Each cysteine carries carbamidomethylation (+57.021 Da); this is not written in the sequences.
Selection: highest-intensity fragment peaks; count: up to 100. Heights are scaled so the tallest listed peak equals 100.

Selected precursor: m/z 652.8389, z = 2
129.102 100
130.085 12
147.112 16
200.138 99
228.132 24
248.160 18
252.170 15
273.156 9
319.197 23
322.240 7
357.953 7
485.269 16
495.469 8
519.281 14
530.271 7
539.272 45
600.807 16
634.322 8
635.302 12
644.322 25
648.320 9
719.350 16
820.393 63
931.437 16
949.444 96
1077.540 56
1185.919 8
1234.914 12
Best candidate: NLKETAEAEATK
Confidence: 0.99
Mods: none
Formula: C54H93N15O22
Theoretical neutral mass: 1303.6620 Da
Protein match: DIOX_N domain-containing protein (lin-40, O61907)
Species: Caenorhabditis elegans
Identified fragments:
147.11,y_1
248.16,y_2
319.20,y_3
519.28,y_5
648.32,y_6
719.35,y_7
820.39,y_8
949.44,y_9
1077.54,y_10
539.27,y_10++
228.13,b_2
485.27,b_4
129.10,y_1-H2O
130.09,y_1-NH3
931.44,y_9-H2O
530.27,y_10-H2O++
200.14,a_2
644.32,prec-NH3++

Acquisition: Sample origin: Caenorhabditis elegans. The sample: material: embryos; treatment: heat stress (26 °C); extract: GFP-Trap immunoprecipitation. Cleaved with trypsin. Spectra were recorded on Orbitrap Exploris 480 using HCD fragmentation.